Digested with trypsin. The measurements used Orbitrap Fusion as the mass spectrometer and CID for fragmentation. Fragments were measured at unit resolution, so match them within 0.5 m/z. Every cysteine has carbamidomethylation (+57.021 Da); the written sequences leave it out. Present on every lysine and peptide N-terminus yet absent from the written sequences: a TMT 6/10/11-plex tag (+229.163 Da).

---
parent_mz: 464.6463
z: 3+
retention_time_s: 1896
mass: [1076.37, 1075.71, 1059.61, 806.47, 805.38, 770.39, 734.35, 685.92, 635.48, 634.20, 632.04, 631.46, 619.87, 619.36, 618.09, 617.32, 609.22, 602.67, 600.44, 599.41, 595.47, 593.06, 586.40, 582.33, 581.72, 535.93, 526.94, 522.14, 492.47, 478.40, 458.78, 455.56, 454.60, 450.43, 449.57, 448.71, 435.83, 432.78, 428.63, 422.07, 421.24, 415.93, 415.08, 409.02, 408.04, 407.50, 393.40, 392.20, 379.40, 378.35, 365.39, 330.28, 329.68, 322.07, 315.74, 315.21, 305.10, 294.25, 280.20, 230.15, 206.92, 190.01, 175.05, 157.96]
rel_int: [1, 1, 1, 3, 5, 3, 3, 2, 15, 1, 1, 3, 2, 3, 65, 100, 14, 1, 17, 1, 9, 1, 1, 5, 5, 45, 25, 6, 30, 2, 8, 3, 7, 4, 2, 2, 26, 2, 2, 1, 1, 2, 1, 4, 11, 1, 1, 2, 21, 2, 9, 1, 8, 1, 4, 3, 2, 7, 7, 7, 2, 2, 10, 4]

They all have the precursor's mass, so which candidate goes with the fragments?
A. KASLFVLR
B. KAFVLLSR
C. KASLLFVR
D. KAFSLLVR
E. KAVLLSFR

Chosen: E (KAVLLSFR).

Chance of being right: 0.99
Annotated peaks: y1-NH3 at 157.96, y1 at 175.05, b1²⁺ at 294.25, y2-NH3 at 305.10, b2²⁺ at 329.68, b3²⁺ at 379.40, b4²⁺ at 435.83, precursor-H2O³⁺ at 458.78, b5²⁺ at 492.47, y4 at 522.14, b6-H2O²⁺ at 526.94, b6²⁺ at 535.93, b7-H2O²⁺ at 600.44, b7²⁺ at 609.22, y5 at 635.48, y6 at 734.35, y7 at 805.38, y7 13C at 806.47